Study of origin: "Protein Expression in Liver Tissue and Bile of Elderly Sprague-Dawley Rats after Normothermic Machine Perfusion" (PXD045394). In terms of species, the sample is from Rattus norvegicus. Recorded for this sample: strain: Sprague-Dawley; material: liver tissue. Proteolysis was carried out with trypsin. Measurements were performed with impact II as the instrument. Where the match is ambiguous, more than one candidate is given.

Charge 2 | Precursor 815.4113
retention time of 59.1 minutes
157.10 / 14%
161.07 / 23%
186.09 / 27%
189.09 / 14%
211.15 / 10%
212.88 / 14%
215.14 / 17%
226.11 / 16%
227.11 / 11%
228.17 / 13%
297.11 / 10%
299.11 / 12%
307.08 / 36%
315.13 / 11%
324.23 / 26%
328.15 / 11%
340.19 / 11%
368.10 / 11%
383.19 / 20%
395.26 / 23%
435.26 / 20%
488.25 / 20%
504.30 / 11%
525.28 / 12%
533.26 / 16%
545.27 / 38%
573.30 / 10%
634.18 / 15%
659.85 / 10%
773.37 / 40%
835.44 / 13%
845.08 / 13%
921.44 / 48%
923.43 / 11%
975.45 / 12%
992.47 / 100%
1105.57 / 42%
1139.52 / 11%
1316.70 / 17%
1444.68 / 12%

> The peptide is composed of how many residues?
Residues: 15.

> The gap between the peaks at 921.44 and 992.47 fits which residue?
The peaks are 71.03 apart, matching alanine (A) with residue mass 71.04.

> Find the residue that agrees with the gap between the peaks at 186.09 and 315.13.
A difference of 129.04 is observed; it matches glutamate (E), residue mass 129.04.

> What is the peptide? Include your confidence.
  ANEPILAFTQGSPER 99%

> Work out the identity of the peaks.
992.47 = y9+; 921.44 = y8+; 1105.57 = y10+; 545.27 = y5+; 186.09 = b2+; 395.26 = int. PILA; 488.25 = y4+; 975.45 = y9-NH3+; 525.28 = b5+; 340.19 = int. EPI; 315.13 = b3+

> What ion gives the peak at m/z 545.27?
The ion observed at m/z 545.27 is y5+. It represents the last 5 residues (GSPER), charge 1+.

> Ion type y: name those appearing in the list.
y4, y5, y8, y9 and y10.

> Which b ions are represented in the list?
b2, b3 and b5.

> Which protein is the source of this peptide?
Delta-1-pyrroline-5-carboxylate dehydrogenase, mitochondrial (Aldh4a1, P0C2X9), residues 32 to 46; it is shared, with other genes numbering 2.